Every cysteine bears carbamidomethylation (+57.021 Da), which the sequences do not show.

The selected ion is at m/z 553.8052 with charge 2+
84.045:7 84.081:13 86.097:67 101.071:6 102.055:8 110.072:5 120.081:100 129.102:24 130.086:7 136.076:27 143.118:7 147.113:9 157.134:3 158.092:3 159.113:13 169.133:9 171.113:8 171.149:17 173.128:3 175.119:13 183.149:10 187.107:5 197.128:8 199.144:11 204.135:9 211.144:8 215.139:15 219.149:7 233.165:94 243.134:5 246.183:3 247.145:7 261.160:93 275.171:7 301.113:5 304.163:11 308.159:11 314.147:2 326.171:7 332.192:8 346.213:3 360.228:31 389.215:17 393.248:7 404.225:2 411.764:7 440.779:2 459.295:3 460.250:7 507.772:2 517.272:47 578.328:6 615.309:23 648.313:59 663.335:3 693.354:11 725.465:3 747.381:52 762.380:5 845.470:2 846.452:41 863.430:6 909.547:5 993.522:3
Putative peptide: LFVVMGAGGAGK, 0.99
Mods: none
Chemical formula: C50H83N13O13S
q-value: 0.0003
Residues the ladder does not order: none
Matched peaks:
120.081 → imm. F
233.165 → a2
261.160 → b2
86.097 → imm. L/I
648.313 → y8
747.381 → y9
517.272 → y7
846.452 → y10
360.228 → b3
129.102 → y1-H2O
171.149 → internal VV-CO
389.215 → y5
84.081 → imm. K-NH3
199.144 → internal VV
204.135 → y2
147.113 → y1
332.192 → y4
130.086 → y1-NH3
219.149 → internal FV-CO
275.171 → y3
247.145 → internal FV
460.250 → y6
187.107 → y2-NH3
993.522 → y11
346.213 → internal FVV
459.295 → b4

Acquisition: Digest: trypsin. Source instrument: Q Exactive HF.